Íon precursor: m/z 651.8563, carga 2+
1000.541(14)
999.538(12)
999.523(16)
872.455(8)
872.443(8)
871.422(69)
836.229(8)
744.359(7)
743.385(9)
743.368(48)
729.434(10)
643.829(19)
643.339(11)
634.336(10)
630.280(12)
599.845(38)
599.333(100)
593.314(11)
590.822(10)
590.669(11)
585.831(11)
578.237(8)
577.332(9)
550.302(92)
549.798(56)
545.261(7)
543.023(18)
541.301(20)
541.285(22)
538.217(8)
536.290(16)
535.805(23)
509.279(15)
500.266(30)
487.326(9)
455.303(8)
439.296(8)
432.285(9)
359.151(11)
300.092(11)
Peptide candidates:
1. ARSEEGLQKVVS (prob. 0.99)
PTMs: none
Chemical formula: C54H95N17O20
Calculated monoisotopic mass: 1301.6939 Da
Mass error: +3.2 ppm
Source protein: 11-beta-hydroxysteroid dehydrogenase 1 (Hsd11b1, P50172)
Residues: 65-76
Protein's organism: Mus musculus
Order taken from the database: A1-G6
What each peak is:
y4	432.29
b9++	500.27
b10-NH3++	541.29
b10++	549.80
b11-NH3++	590.82
b11++	599.33
b6	630.28
p-NH3++	643.34
b7	743.37
b8	871.42
b9	999.52

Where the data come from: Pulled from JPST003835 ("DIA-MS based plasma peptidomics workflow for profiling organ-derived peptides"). The sample analysed here came from Mus musculus. Sample preparation did not include digestion with a protease. The mass spectrometer used for acquisition was timsTOF HT.